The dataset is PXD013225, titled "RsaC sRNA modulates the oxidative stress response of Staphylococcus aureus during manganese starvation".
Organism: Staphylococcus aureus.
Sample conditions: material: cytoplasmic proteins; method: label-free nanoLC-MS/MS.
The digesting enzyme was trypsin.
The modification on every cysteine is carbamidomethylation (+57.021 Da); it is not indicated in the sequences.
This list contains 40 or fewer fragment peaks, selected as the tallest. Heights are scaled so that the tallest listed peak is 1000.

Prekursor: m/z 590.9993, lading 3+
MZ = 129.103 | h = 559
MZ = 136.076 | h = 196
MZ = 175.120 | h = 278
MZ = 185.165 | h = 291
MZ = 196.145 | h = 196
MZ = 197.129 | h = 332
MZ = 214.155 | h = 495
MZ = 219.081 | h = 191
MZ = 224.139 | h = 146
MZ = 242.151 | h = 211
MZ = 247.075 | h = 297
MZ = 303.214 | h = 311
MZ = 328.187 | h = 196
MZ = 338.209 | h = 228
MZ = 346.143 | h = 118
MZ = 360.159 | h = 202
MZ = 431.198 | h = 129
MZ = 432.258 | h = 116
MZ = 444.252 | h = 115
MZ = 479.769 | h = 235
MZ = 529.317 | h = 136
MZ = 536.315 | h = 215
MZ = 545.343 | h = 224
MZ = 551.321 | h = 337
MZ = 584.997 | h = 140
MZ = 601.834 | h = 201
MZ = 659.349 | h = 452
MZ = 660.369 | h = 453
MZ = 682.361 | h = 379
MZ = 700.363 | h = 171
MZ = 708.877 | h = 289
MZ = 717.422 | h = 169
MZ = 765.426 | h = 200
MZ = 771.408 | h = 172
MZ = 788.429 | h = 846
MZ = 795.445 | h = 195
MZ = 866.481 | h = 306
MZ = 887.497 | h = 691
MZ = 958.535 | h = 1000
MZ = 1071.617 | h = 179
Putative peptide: QLLVDMIAVQDLEKR 99%
Modifications: none
Formula: C77H135N21O24S
Share of listed intensity explained: 82%
Protein match: 3-hexulose-6-phosphate synthase (SAV0570, Q99W39)
Residues: 105-119
Precursor neutral mass: 1769.976 Da
Order not shown by the fragments: Q1-L2
Matched peaks: 175.120 [y1], 303.214 [y2], 432.258 [y3], 545.343 [y4], 660.369 [y5], 788.429 [y6], 887.497 [y7], 444.252 [y7^2+], 958.535 [y8], 479.769 [y8^2+], 1071.617 [y9], 536.315 [y9^2+], 601.834 [y10^2+], 659.349 [y11^2+], 708.877 [y12^2+], 765.426 [y13^2+], 242.151 [b2], 771.408 [y6-NH3], 224.139 [b2-H2O], 338.209 [b3-NH3], 551.321 [b5-H2O], 682.361 [b6-H2O], 795.445 [b7-H2O], 866.481 [b8-H2O], 214.155 [a2], 584.997 [parent-H2O^3+], 219.081 [internal DM-CO], 247.075 [internal DM], 328.187 [internal LVD], 346.143 [internal VDM], 360.159 [internal DMI], 431.198 [internal DMIA]